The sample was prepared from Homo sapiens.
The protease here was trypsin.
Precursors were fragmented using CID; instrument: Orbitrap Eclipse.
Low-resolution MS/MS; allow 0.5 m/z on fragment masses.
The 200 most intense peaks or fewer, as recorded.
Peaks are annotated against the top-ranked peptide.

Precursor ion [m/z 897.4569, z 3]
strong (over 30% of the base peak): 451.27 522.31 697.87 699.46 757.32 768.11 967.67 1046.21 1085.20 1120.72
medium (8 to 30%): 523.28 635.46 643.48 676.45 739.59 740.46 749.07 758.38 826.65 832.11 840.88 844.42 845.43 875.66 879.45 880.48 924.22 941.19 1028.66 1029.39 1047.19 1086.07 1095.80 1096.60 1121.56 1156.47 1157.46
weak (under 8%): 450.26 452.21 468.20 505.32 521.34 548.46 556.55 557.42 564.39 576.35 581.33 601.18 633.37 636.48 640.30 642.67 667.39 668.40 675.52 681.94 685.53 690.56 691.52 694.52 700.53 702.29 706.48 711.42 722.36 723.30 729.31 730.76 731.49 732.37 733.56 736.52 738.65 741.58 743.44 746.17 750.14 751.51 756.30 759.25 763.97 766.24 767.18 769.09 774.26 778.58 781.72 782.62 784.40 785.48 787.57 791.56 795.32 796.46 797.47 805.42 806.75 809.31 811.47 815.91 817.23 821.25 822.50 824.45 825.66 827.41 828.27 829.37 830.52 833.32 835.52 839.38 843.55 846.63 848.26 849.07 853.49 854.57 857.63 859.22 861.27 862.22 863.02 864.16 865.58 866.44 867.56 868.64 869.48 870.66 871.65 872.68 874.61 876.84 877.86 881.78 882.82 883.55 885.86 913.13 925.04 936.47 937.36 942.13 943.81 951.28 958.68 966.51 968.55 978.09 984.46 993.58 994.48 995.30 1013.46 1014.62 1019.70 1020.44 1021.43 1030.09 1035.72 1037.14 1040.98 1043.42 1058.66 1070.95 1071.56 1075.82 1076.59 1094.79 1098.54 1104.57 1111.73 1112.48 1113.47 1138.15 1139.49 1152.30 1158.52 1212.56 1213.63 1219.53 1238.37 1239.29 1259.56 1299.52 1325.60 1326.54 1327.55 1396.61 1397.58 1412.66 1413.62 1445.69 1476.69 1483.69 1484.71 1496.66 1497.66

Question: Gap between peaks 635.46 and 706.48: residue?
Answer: Gap 71.02: alanine (A), residue mass 71.04.

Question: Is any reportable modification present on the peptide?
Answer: Yes. The peptide carries the following: a TMTpro tag on K23.

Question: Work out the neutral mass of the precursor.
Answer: Mass (neutral) 2689.349 Da, computed as (m/z − 1.00728) × 3.

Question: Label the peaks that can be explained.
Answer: y1 +K[TMTpro] 451.27, y2 +A 522.31, y3 +I 635.46, y4 +A 706.48, y12²⁺ 768.11, y13²⁺ +Q 832.11, y14²⁺ +S 875.66, y15²⁺ +P 924.22, y16²⁺ +S 967.67, b5 601.18, b7 +GV 757.32, b8 +S 844.42, b11 +PSQ 1156.47, b20²⁺ 1028.66, b21²⁺ +I 1085.20, b22²⁺ +A 1120.72, y1+i 452.21, y2+i 523.28, y3+i 636.48, b7+i 758.38, b8+i 845.43, b11+i 1157.46

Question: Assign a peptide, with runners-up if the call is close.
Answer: NEVEEGVSPSQPSMDGILDAIAK[TMTpro]
How sure: firm, 99%

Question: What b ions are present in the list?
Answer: b5, b7, b8, b11, b20, b21 and b22.

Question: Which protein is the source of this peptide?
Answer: Exocyst complex component 3 (EXOC3, O60645), residues 514 to 536.